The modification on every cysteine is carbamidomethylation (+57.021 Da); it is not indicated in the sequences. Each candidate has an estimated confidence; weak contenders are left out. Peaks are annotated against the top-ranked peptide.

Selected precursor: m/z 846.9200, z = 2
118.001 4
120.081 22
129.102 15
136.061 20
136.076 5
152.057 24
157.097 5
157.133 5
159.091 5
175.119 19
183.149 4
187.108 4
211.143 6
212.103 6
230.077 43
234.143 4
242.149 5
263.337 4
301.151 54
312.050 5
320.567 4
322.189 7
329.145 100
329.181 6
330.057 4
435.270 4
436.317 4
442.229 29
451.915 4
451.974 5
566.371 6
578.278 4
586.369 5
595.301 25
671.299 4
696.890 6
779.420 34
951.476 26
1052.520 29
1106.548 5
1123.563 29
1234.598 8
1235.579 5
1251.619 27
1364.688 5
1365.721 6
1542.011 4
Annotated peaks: y(1) +R = 175.119 | y(2) +F = 322.189 | y(3) +I = 435.270 | y(4) +C = 595.301 | y(6) +AI = 779.420 | y(8) +GD = 951.476 | y(9) +T = 1052.520 | y(10) +A = 1123.563 | y(11) +Q = 1251.619 | y(12) +I = 1364.688 | b(2) +(+43.01)-AD = 230.077 | b(3) +V = 329.145 | b(4) +I = 442.229 | y(4)-17 = 578.278 | y(11)-17 = 1234.598 | a(3) = 301.151 | internal IQ = 242.149 | F immonium = 120.081
Possible peptides:
1. (+43.01)-ADVIQATGDAICIFR (firm, 99%)
Cleavages seen: 11 of 14 | Protein match: FACT complex subunit SSRP1 (SSRP1, Q08945) | Location: 189-203 | Precursor neutral mass: 1691.825 Da

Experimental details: The material is from Homo sapiens. Conditions of this sample: material: lung tissue; clinical group: lung squamous cell carcinoma tumor; method: label-free LC-MS/MS, Q Exactive, basic reversed-phase fractionation; fraction: bRPLC fraction 05. Proteins were proteolysed with trypsin. Fragmentation type: HCD.